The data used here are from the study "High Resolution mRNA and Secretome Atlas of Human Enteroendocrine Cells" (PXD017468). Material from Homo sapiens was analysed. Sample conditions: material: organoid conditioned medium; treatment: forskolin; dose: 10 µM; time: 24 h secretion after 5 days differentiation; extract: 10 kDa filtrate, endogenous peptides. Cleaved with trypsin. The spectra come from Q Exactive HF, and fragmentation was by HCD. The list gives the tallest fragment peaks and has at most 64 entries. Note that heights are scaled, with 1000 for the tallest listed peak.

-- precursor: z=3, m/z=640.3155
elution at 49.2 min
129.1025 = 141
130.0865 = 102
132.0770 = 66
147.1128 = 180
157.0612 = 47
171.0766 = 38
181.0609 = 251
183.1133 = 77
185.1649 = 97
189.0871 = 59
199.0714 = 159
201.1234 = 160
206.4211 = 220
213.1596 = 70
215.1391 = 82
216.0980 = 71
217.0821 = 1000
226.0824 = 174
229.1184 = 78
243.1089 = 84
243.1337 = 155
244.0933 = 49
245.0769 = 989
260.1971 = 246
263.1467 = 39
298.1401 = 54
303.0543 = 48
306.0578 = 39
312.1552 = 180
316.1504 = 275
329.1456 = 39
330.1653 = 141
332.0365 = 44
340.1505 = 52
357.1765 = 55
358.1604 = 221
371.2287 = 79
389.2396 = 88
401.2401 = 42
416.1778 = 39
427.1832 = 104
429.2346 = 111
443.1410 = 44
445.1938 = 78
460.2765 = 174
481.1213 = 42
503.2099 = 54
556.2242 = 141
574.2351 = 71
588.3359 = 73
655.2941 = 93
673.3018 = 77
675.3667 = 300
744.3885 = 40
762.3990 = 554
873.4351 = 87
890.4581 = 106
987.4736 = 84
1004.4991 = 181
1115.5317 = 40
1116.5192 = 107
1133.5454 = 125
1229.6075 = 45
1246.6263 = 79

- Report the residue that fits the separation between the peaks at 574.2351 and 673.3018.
  The spacing of 99.0667 matches valine (V), whose residue mass is 99.0684.

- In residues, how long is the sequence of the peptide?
  It contains 17 residues.

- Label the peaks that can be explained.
  y1 +K 147.1128 | y2 +L 260.1971 | y3 +E 389.2396 | y4 +A 460.2765 | y5 +Q 588.3359 | y6 +S 675.3667 | y7 +S 762.3990 | y8 +Q 890.4581 | y9 +N 1004.4991 | y10 +E 1133.5454 | y11 +L 1246.6263 | b2 +DE 245.0769 | b3 +L 358.1604 | b4 +S 445.1938 | b5 +E 574.2351 | b6 +V 673.3018 | y1-H2O 129.1025 | y1-NH3 130.0865 | y3-H2O 371.2287 | y7-H2O 744.3885 | y8-NH3 873.4351 | y9-NH3 987.4736 | y10-H2O 1115.5317 | y10-NH3 1116.5192 | y11-NH3 1229.6075 | b3-H2O 340.1505 | b4-H2O 427.1832 | b5-H2O 556.2242 | b6-H2O 655.2941 | a2 217.0821 | a3 330.1653 | int(LS-H2O) 183.1133 | int(VL-CO) 185.1649 | int(LS) 201.1234 | int(VL) 213.1596 | int(EL-CO) 215.1391 | int(QS) 216.0980 | int(EN-H2O) 226.0824 | int(EV) 229.1184 | int(NQ) 243.1089 | int(EL) 243.1337 | int(EN) 244.0933 | int(SEV-H2O) 298.1401 | int(SEV) 316.1504 | int(QAE) 329.1456 | int(LEN) 357.1765 | int(SQAE) 416.1778 | int(LSEV) 429.2346

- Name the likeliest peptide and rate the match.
  DELSEVLENQSSQAELK
Reliability: secure
Other candidates: none

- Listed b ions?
  b2, b3, b4, b5 and b6.

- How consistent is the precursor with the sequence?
  The m/z calculates to 640.3129, so the error is +4.1 ppm.